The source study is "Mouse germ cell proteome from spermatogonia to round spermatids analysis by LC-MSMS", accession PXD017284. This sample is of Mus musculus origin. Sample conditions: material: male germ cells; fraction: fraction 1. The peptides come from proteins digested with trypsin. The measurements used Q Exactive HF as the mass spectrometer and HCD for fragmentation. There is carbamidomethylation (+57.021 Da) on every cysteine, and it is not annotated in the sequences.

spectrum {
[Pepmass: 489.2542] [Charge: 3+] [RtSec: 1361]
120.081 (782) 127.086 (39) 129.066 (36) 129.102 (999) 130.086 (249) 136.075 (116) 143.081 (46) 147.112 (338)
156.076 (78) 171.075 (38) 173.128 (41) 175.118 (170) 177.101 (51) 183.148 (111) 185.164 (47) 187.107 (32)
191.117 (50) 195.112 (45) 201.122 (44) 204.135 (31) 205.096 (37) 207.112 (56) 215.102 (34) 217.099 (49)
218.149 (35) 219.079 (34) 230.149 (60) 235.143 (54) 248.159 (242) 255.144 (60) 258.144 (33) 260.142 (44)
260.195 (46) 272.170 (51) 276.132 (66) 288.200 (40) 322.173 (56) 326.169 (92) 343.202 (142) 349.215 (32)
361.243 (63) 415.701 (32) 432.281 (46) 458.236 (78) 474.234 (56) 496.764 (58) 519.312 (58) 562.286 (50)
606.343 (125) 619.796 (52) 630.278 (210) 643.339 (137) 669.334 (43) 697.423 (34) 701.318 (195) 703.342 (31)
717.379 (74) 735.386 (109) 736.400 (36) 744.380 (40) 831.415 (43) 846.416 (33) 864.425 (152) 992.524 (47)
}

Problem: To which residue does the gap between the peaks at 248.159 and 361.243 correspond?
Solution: That is a gap of 113.084, so it matches leucine or isoleucine (L/I) (residue mass 113.084).

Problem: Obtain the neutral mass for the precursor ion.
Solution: (m/z − 1.00728) × 3 = 1464.741 Da.

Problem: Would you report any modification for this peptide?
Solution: No, nothing to report.

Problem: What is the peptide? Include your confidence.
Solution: KVDMKEESSALTK
Est. probability: 99%

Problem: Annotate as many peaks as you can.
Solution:
y1+	147.112
y2+	248.159
y3+	361.243
y4+	432.281
y5+	519.312
y6+	606.343
y7+	735.386
y8+	864.425
y9+	992.524
y9++	496.764
y10++	562.286
y11++	619.796
y12++	669.334
b4+	474.234
y1-H2O+	129.102
y1-NH3+	130.086
y2-H2O+	230.149
y7-H2O+	717.379
y8-H2O+	846.416
b3-NH3+	326.169

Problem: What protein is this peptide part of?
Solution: Proliferation marker protein Ki-67 (Mki67, E9PVX6), residues 1022 to 1034.

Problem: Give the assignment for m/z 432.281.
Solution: The signal at m/z 432.281 corresponds to y4+, namely the last 4 residues (ALTK), charge 1+.